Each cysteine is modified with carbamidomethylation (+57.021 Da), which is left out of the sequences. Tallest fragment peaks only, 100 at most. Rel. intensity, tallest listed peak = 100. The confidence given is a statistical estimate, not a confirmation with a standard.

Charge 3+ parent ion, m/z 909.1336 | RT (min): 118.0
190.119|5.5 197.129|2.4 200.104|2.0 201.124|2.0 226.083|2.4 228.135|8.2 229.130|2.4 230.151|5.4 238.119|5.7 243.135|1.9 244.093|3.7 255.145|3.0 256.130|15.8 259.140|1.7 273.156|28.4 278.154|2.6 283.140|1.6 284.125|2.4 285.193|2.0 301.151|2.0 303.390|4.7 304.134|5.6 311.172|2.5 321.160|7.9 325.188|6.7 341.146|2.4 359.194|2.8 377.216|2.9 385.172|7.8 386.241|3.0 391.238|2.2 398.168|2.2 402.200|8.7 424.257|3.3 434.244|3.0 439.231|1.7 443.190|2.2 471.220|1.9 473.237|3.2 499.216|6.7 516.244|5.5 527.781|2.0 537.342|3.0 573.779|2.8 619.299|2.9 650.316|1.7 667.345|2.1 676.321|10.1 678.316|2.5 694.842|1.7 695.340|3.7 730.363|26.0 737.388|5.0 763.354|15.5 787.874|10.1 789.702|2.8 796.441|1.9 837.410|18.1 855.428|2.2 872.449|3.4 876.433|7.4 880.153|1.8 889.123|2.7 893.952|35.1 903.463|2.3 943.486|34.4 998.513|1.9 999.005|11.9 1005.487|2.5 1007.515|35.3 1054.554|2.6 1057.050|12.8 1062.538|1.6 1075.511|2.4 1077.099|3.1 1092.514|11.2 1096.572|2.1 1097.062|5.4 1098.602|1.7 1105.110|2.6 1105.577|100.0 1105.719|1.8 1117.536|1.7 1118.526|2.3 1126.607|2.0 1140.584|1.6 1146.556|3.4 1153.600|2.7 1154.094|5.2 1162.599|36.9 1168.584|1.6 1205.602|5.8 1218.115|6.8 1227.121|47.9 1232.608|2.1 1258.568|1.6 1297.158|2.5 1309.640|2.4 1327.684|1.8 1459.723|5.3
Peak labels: 197.129 PV internal | 226.083 EN-H2O internal | 228.135 VQ internal | 243.135 LE internal | 244.093 EN internal | 255.145 b2-H2O | 256.130 b2-NH3 | 259.140 y2-NH3 | 273.156 b2 | 283.140 K[+43.0058]E-H2O internal | 301.151 K[+43.0058]E internal | 311.172 NPV internal | 325.188 PVQ internal | 341.146 ENP internal | 377.216 y3 | 385.172 b3-NH3 | 402.200 b3 | 424.257 PVQV internal | 439.231 NPVQ internal | 473.237 y8++ | 499.216 b4-NH3 | 516.244 b4 | 537.342 PVQVL internal | 573.779 y10++ | 694.842 y12++ | 695.340 b6-NH3 | 730.363 y13++ | 787.874 y14++ | 837.410 y15++ | 893.952 y16++ | 903.463 precursor-NH3+++ | 943.486 y17++ | 998.513 y18-H2O++ | 999.005 y18-NH3++ | 1007.515 y18++ | 1057.050 y19++ | 1096.572 y20-H2O++ | 1097.062 y20-NH3++ | 1105.577 y20++ | 1146.556 y10 | 1153.600 y21-H2O++ | 1154.094 y21-NH3++ | 1162.599 y21++ | 1218.115 y22-H2O++ | 1227.121 y22++ | 1258.568 y11-NH3 | 1459.723 y13
Peptide call: TK[+43.0058]ENPVQVLVDALENSGPREETTR (prob. 90%)
PTMs: carbamylation on K2
Elemental formula: C113H189N35O43
Monoisotopic mass: 2724.3679 Da
Mass error: +4.1 ppm
Cleavages seen: 14 of 23
Organism: Methanococcus maripaludis
Precursor neutral mass: 2724.379 Da
Order not fixed by the main ion series: T1-K2, L13-E14, N15-S16, G17-E21, T22-R24

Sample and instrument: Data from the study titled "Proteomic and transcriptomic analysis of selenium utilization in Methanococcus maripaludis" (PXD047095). Sample origin: Methanococcus maripaludis. Conditions of this sample: strain: JJ (DSM 2067); genome: CP026606; material: cells; medium: McSe medium. The digest was prepared with trypsin. These are HCD spectra acquired on Q Exactive.